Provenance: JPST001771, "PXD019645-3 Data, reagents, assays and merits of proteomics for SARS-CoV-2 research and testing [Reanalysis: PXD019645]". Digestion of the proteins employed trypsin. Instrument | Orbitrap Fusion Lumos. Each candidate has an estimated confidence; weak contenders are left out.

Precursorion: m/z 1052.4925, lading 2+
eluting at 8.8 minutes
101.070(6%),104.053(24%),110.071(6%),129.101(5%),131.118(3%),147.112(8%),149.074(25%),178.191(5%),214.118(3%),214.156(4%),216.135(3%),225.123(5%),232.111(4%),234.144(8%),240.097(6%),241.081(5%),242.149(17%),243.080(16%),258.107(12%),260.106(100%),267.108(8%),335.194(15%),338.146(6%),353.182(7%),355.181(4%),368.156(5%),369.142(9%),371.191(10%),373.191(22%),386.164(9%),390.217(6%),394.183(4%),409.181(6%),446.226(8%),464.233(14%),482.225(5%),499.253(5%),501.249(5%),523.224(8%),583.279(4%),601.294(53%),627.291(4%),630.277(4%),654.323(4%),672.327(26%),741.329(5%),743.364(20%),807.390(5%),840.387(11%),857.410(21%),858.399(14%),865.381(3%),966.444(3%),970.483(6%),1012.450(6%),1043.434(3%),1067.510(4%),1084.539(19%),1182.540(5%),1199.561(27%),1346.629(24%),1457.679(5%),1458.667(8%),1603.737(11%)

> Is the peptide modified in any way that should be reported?
No, there is none to report.

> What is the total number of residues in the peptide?
Residue count: 18.

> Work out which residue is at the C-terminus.
Lysine (K).

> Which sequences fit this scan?
- MQLQEQFDNLNAAHETSK (0.99)

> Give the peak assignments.
b2 260.11
y5 601.29
y11 1199.56
y6 672.33
imm M 104.05
y12 1346.63
b3 373.19
y8 857.41
y7 743.36
y10 1084.54
internal-QL 242.15
b2-NH3 243.08
y3 335.19
y4 464.23
internal-QE 258.11
y8-NH3 840.39
y14 1603.74
internal-LQE 371.19
internal-QEQ 386.16
y4-H2O 446.23
y2 234.14
internal-HE 267.11
y1 147.11
internal-LQE-H2O 353.18
internal-AAHE 409.18
y9 970.48
internal-AHE 338.15
imm H 110.07
internal-QE-H2O 240.10
imm Q 101.07
b6-NH3 741.33
y13-NH3 1457.68
y1-H2O 129.10
internal-HET 368.16
internal-QLQE 499.25
b4 501.25
y11-NH3 1182.54
b3-H2O 355.18
internal-QL-CO 214.16
a2 232.11
y5-H2O 583.28
internal-NAAH 394.18
y10-NH3 1067.51
y6-H2O 654.32
y2-H2O 216.14

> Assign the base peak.
m/z 260.106 is assigned as b2, that is, the first 2 residues (MQ), charge 1+.

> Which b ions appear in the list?
b2, b3 and b4.

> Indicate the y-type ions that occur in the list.
y1, y2, y3, y4, y5, y6, y7, y8, y9, y10, y11, y12 and y14.